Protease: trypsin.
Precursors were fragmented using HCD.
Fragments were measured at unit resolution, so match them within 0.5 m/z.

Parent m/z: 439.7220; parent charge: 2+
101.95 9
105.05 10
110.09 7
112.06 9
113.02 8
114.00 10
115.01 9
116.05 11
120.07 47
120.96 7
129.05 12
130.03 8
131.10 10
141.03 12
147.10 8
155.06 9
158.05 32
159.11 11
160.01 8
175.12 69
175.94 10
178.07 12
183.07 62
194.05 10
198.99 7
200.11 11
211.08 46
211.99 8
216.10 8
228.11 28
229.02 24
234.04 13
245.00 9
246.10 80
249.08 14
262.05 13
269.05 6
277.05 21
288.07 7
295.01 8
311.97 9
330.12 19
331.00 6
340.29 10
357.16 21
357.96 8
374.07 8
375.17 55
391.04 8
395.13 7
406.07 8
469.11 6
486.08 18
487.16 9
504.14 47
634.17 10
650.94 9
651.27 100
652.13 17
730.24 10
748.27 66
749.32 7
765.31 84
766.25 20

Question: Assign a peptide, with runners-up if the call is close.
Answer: LNFEEAR
Confidence: firm, 99%

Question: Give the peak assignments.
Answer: y1 +R at 175.12, y2 +A at 246.10, y4 +EE at 504.14, y5 +F at 651.27, y6 +N at 765.31, b2 +LN at 228.11, y1-NH3 at 158.05, y6-NH3 at 748.27, b2-NH3 at 211.08, a2 at 200.11, b3-H2O or y3-H2O at 357.16, y3 or b3 at 375.17, F immonium at 120.07, y5 iso1 at 652.13, y6-NH3 iso1 at 749.32, y6 iso1 at 766.25